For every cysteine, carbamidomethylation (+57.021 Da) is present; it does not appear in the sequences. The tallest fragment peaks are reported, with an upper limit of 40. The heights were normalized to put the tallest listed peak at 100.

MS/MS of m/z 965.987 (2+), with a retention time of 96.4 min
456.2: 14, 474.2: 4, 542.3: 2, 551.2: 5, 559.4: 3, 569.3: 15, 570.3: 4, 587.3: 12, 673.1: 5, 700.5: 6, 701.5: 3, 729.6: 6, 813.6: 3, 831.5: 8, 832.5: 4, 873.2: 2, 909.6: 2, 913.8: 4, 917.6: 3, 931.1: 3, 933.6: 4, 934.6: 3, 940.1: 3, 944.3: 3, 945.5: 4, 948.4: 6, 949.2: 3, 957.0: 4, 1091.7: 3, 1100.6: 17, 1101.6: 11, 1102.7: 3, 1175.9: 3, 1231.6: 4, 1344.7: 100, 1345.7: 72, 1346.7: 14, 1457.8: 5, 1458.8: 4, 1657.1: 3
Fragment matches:
700.5,y6
1100.6,y10
1344.7,y12
673.1,y12(2+)
729.6,y13(2+)
873.2,y16(2+)
587.3,b6
831.5,b8
1231.6,b12
456.2,b5-H2O
569.3,b6-H2O
813.6,b8-H2O
559.4,a6
957.0,prec-H2O(2+)
701.5,y6 isotope
832.5,b8 isotope
1101.6,y10 isotope
1345.7,y12 isotope
Call: SVSAEIPFPSSEPEVVEK
Est. probability: 90%
Mods: none
Intensity explained: 77%
Bonds covered: 5 of 17
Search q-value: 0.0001
Measured neutral mass: 1929.959 Da
Order not shown by the fragments: S1-V2, S3-E5, P7-F8, P9-E12, P13-K18

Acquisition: The sample comes from Magallana gigas. Protease used: trypsin. Fragmentation method: CID. Fragments were measured at unit resolution, so match them within 0.5 m/z.